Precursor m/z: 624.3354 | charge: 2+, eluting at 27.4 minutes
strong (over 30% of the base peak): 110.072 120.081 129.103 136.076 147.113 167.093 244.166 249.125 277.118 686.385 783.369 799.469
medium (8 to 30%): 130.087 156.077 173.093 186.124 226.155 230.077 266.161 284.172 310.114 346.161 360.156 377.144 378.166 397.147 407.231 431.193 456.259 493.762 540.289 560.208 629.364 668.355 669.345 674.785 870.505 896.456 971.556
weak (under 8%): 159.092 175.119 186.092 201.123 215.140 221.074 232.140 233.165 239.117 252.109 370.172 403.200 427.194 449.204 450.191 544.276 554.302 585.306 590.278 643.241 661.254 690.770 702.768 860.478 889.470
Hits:
* FETAIGPSGQLK: 0.99
Modified residues: none; Molecular formula: C56H90N14O18; Theoretical neutral mass: 1246.6558 Da; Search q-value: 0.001; Protein's organism: Saccharomyces cerevisiae; Precursor neutral mass: 1246.656 Da; Order not fixed by the main ion series: F1-E2, P7-L11
Assignments: 147.113 -> y1 | 629.364 -> y6 | 686.385 -> y7 | 799.469 -> y8 | 870.505 -> y9 | 971.556 -> y10 | 277.118 -> b2 | 378.166 -> b3 | 449.204 -> b4 | 129.103 -> y1-H2O | 130.087 -> y1-NH3 | 360.156 -> b3-H2O | 431.193 -> b4-H2O | 544.276 -> b5-H2O | 249.125 -> a2 | 173.093 -> int(TA) | 370.172 -> int(PSGQ) | 120.081 -> immonium F

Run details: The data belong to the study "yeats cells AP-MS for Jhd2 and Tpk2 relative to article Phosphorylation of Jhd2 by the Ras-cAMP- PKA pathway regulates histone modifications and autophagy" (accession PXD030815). Source species: Saccharomyces cerevisiae. Experimental condition: material: affinity-purified protein complexes from cell lysate; medium: YPD rich medium; time: grown to OD600 1.0; extract: anti-FLAG or IgG bead affinity purification, on-bead trypsin digest. The protein sample was treated with trypsin for digestion. Which instrument and fragmentation? Q Exactive HF and HCD.